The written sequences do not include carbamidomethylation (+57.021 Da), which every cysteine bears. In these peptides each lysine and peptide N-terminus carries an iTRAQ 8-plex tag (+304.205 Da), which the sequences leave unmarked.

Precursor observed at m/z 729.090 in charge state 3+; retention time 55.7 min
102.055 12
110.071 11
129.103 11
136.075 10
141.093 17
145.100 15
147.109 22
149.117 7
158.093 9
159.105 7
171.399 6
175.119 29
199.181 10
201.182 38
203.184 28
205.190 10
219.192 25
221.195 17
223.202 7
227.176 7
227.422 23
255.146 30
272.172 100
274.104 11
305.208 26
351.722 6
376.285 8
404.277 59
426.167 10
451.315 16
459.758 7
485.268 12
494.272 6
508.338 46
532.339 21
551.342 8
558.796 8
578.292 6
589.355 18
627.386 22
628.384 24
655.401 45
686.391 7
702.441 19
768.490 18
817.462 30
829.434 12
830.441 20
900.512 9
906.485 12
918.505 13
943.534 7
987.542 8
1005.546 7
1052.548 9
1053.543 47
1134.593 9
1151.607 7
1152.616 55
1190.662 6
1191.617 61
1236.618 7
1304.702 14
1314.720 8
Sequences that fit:
  VQGLDTSEGLLLFGK, 0.99
PTMs: only the fixed ones
Elemental formula: C85[13C]14H165N23[15N]2O29
Theoretical neutral mass: 2184.2615 Da
Explained intensity: 38%
Backbone bonds with an ion: 14 of 14
Protein's organism: Capra hircus
Order not shown by the fragments: none
Fragment annotation:
102.055 12 imm(E)
110.071 11 unassigned
129.103 11 unassigned
136.075 10 unassigned
141.093 17 unassigned
145.100 15 unassigned
147.109 22 unassigned
149.117 7 unassigned
158.093 9 unassigned
159.105 7 unassigned
171.399 6 unassigned
175.119 29 unassigned
199.181 10 unassigned
201.182 38 unassigned
203.184 28 unassigned
205.190 10 unassigned
219.192 25 unassigned
221.195 17 unassigned
223.202 7 unassigned
227.176 7 unassigned
227.422 23 unassigned
255.146 30 unassigned
272.172 100 unassigned
274.104 11 internal SEG
305.208 26 cleaved tag
351.722 6 unassigned
376.285 8 a_1
404.277 59 b_1
426.167 10 unassigned
451.315 16 y_1
459.758 7 unassigned
485.268 12 unassigned
494.272 6 unassigned
508.338 46 y_2
532.339 21 b_2
551.342 8 unassigned
558.796 8 unassigned
578.292 6 unassigned
589.355 18 b_3
627.386 22 unassigned
628.384 24 unassigned
655.401 45 y_3
686.391 7 unassigned
702.441 19 b_4
768.490 18 y_4
817.462 30 b_5
829.434 12 unassigned
830.441 20 unassigned
900.512 9 b_6-H2O
906.485 12 unassigned
918.505 13 b_6
943.534 7 unassigned
987.542 8 b_7-H2O
1005.546 7 b_7
1052.548 9 unassigned
1053.543 47 unassigned
1134.593 9 b_8
1151.607 7 unassigned
1152.616 55 unassigned
1190.662 6 unassigned
1191.617 61 b_9
1236.618 7 unassigned
1304.702 14 b_10
1314.720 8 unassigned

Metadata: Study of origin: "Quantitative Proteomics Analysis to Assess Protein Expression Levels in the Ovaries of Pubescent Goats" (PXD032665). Sample: Capra hircus. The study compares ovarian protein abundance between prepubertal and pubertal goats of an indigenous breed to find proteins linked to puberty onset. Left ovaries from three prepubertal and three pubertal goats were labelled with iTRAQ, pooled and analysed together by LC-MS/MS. Sample details: strain: Anhui white goat; material: ovary; itraq mix: prepubertal and pubertal ovaries. Proteins were subjected to digestion with trypsin. Note that the instrument was Q Exactive HF.